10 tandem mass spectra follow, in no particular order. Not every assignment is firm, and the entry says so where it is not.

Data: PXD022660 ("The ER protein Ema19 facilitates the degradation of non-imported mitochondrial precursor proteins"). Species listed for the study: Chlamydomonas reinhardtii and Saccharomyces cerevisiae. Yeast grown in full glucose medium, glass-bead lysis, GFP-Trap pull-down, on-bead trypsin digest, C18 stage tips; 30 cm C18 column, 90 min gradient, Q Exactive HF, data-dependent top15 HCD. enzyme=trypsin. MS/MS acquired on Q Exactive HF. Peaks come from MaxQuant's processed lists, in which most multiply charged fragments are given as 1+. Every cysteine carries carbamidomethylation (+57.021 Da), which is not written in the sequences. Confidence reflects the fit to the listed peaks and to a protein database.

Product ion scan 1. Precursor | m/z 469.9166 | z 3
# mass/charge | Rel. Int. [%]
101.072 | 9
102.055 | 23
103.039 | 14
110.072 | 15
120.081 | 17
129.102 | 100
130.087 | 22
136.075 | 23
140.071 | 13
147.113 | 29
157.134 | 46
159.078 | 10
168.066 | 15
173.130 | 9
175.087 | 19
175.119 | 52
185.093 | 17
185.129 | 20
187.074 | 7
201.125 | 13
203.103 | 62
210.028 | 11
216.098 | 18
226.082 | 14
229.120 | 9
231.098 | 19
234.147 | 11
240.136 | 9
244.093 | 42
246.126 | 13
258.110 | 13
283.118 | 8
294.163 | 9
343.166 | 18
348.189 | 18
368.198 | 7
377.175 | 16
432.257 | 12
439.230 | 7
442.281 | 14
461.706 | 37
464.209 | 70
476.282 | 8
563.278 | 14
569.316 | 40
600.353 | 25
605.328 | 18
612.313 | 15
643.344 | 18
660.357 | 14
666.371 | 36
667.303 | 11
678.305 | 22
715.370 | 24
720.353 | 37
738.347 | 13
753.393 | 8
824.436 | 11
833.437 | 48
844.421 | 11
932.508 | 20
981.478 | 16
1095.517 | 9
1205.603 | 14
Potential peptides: {"ALKNHEDGTGPLR": 0.99}
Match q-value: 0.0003 | Protein match: Chitin synthase 2 (CHS2, P14180)
Fragment annotation:
immonium E	102.06
immonium H	110.07
a2	157.13
y1	175.12
b2	185.13
y4	442.28
y6	600.35
y11++	612.31
y7	715.37
y8	844.42
y9	981.48
y10	1095.52
y11-H2O	1205.60

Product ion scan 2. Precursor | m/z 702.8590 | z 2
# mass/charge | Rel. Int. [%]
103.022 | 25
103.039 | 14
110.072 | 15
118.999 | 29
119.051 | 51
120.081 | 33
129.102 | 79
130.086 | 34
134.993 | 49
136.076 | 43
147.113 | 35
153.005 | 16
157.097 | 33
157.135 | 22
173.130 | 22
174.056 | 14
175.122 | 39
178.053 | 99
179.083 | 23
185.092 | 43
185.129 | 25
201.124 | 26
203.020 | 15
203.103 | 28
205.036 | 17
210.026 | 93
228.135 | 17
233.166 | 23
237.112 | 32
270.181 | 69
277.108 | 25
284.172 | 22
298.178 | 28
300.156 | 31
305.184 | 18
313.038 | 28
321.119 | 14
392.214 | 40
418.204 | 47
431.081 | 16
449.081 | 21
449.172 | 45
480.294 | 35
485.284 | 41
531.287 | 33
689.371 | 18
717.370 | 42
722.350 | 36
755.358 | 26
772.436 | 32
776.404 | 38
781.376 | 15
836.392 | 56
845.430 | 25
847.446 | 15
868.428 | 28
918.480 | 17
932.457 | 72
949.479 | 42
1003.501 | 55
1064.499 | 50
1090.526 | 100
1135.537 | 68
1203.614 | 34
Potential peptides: {"GVIADLNGCLSTGK": 0.99}
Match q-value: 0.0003 | Protein match: Serine/threonine-protein kinase RIO1 (RIO1, Q12196)
Fragment annotation:
a2	129.10
y1-NH3	130.09
y1	147.11
b2	157.10
b3	270.18
internal IAD	300.16
y3	305.18
y4	392.21
y7	722.35
y8	836.39
y9-NH3	932.46
y9	949.48
y10	1064.50
y11	1135.54

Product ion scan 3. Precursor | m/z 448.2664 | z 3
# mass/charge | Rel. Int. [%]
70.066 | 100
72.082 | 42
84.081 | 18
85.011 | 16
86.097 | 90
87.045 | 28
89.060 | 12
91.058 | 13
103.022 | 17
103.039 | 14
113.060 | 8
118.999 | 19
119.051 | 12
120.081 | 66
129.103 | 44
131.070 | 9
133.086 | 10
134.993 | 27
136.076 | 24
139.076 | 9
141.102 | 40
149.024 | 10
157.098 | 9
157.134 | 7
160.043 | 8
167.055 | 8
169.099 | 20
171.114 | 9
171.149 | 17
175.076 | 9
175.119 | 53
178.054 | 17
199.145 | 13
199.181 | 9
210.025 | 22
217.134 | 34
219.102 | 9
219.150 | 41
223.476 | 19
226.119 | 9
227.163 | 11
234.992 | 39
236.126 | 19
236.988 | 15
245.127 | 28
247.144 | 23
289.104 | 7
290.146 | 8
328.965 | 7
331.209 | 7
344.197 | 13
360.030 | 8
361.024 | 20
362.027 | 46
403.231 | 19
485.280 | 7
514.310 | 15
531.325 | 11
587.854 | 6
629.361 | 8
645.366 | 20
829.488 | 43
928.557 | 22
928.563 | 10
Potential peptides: {"APFVVALNKIDR": 0.99}
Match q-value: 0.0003 | Protein match: Eukaryotic translation initiation factor 5B (FUN12, P39730)
Fragment annotation:
immonium P	70.07
immonium V	72.08
immonium K-NH3	84.08
immonium L/I	86.10
immonium F	120.08
a2	141.10
b2	169.10
internal VA	171.11
internal VV-CO	171.15
y1	175.12
internal VV	199.15
internal PF-CO	217.13
internal FV-CO	219.15
internal PF	245.13
internal FV	247.14
y2	290.15
internal PFV	344.20
y3	403.23
b5	514.31
y4	531.33
y10++	587.85
y5	645.37
y7	829.49
y8	928.56

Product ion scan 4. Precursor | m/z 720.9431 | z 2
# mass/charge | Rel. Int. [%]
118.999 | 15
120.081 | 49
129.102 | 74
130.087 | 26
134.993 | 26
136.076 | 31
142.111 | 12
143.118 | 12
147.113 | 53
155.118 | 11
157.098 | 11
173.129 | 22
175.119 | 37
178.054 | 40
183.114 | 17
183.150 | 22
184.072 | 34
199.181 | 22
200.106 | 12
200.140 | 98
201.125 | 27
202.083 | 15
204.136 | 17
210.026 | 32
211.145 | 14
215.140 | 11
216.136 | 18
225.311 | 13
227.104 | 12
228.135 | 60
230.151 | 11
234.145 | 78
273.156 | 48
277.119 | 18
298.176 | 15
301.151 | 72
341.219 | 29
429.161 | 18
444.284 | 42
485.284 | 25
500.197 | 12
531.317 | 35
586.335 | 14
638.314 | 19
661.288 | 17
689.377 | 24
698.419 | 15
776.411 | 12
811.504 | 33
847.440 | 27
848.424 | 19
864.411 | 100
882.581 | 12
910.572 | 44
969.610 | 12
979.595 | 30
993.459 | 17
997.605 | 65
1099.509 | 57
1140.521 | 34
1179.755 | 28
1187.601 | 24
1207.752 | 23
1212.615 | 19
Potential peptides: {"IRVESLLVSPISK": 0.99}
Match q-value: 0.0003 | Protein match: Pre-mRNA-splicing factor ATP-dependent RNA helicase PRP43 (PRP43, P53131)
Fragment annotation:
y1-H2O	129.10
y1-NH3	130.09
y1	147.11
y2-H2O	216.14
y2	234.15
internal SPI	298.18
y4	444.28
y5	531.32
b6	698.42
b7	811.50
a8	882.58
b8	910.57
a9	969.61
b9-H2O	979.60
b9	997.61
a11	1179.76
b11	1207.75

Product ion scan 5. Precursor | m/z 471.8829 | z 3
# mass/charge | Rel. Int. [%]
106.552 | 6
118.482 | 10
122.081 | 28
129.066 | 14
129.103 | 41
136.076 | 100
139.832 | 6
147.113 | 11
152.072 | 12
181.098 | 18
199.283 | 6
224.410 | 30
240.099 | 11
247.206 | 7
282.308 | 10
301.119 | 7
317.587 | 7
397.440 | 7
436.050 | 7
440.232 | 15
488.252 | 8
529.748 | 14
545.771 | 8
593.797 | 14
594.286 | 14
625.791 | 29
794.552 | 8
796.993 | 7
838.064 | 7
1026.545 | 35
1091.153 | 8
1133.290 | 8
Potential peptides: {"YCDSM[+15.9949]GRPQRK": 0.90}
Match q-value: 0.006 | Protein match: DNA-directed RNA polymerases I, II, and III subunit RPABC1 (RPB5, P20434)
Fragment annotation:
y1-H2O	129.10
immonium Y	136.08
y1	147.11
y8++	488.25
y9++	545.77
y10++	625.79
y9-CH4SO	1026.55

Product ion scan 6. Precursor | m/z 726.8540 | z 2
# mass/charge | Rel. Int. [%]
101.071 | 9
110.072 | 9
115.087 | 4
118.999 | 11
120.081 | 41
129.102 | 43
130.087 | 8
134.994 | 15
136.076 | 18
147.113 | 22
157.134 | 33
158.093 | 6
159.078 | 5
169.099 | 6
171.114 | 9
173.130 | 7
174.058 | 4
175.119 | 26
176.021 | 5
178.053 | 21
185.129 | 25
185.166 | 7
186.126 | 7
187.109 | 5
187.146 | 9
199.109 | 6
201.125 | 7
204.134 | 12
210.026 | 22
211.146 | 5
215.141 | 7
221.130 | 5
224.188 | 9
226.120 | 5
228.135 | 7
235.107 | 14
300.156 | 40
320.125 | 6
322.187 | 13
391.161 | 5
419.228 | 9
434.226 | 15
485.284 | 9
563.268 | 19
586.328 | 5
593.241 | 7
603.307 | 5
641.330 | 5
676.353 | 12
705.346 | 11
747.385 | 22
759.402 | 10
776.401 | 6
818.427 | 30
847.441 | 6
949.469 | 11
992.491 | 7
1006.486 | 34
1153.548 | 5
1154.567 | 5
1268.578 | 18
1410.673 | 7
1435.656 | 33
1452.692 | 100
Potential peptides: {"IADFGMAALETEGK": 0.99}
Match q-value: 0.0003 | Protein match: Serine/threonine-protein kinase GIN4 (GIN4, Q12263)
Fragment annotation:
immonium F	120.08
y1-H2O	129.10
y1-NH3	130.09
y1	147.11
a2	157.13
b2	185.13
y2-H2O	186.13
y2-NH3	187.11
y2	204.13
b3	300.16
internal DFG	320.13
internal ADFG	391.16
y4	434.23
y5	563.27
y6	676.35
y7	747.39
y8	818.43
y9	949.47
y10	1006.49
y11	1153.55
y12	1268.58

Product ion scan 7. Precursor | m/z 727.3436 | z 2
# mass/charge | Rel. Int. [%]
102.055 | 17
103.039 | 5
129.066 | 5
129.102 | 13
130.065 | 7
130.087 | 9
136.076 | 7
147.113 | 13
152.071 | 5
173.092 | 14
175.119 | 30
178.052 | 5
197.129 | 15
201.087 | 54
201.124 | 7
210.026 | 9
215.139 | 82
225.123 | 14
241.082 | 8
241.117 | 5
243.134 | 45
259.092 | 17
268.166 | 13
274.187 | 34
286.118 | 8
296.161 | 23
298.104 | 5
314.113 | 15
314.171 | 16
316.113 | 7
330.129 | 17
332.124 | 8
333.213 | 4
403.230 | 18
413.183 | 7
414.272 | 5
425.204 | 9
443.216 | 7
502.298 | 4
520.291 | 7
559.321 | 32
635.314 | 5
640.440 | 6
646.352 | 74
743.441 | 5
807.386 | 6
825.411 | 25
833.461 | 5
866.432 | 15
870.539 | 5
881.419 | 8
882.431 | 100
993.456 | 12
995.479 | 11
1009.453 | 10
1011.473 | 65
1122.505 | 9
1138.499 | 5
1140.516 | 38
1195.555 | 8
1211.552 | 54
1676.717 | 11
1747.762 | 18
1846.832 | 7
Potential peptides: {"LEAEMM[+15.9949]AGMEVVK": 0.45, "LEAEMMAGM[+15.9949]EVVK": 0.40}
The site of the modification is ambiguous.
Protein match: Uncharacterized protein (CHLRE_04g228650v5, A0A2K3DUU4)
Fragment annotation (top candidate):
immonium E	102.06
y1-H2O	129.10
y1-NH3	130.09
y1	147.11
a2	215.14
b2-H2O	225.12
b2	243.13
b3-H2O	296.16
b3	314.17
internal EAE	330.13
b4-H2O	425.20
b4	443.22
y9-H2O	993.46
y9	1011.47
y10-H2O	1122.51
y10	1140.52
y11	1211.55

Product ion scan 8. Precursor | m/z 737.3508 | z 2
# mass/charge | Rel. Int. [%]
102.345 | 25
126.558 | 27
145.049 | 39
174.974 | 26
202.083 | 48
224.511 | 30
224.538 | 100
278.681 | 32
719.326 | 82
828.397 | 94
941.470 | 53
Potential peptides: {"SNTTEISNQQHSK": 0.90}
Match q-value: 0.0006 | Protein match: Protein ZDS1 (ZDS1, P50111)
Fragment annotation:
b2	202.08
y7	828.40
y8	941.47

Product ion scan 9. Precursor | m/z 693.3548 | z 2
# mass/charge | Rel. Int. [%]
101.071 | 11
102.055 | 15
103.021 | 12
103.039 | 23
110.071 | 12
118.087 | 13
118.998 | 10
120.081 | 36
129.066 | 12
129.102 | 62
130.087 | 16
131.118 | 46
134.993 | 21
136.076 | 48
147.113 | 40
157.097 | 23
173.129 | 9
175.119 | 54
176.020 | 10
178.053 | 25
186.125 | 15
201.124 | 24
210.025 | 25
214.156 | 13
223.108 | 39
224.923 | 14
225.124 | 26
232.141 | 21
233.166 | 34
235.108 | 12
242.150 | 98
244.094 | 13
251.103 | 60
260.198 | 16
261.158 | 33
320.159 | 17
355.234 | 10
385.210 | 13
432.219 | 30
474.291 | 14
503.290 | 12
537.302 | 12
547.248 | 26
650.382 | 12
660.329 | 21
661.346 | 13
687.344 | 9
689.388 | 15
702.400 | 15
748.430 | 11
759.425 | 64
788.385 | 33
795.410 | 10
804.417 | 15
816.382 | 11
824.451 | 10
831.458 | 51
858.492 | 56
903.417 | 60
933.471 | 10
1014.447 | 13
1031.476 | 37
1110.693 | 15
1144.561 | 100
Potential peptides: {"LQLQDQIDQER": 0.99}
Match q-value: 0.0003 | Protein match: Exocyst complex component EXO84 (EXO84, P38261)
Fragment annotation:
immonium Q	101.07
immonium E	102.06
y1	175.12
a2	214.16
b2-NH3	225.12
b2	242.15
b3	355.23
y3	432.22
y4	547.25
y5	660.33
y6	788.39
y7	903.42
y8-NH3	1014.45
y8	1031.48
y9	1144.56

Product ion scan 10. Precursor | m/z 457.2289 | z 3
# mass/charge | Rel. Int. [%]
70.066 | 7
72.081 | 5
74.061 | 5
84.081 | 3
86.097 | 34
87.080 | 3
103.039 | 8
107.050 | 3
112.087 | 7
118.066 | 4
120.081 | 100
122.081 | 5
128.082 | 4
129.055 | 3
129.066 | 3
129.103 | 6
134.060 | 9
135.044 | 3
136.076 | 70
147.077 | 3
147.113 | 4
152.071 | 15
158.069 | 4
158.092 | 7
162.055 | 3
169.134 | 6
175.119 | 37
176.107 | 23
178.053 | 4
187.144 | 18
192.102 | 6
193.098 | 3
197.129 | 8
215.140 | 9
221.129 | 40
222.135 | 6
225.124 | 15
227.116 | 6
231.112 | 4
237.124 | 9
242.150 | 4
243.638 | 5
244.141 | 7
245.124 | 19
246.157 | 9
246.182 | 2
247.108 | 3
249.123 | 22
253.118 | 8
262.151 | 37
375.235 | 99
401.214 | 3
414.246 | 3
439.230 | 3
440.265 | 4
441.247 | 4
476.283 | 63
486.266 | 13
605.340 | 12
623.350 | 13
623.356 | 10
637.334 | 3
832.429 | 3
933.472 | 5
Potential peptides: {"TASSSAAFNGTLSR": 0.80}
Fragment annotation:
a1	74.06
immonium L/I	86.10
immonium R-NH3	112.09
immonium F	120.08
y1-NH3	158.09
y1	175.12
internal TL-CO	187.14
internal TL-H2O	197.13
internal TL	215.14
y2-H2O	244.14
y2-NH3	245.12
y2	262.15
y3	375.24
y4	476.28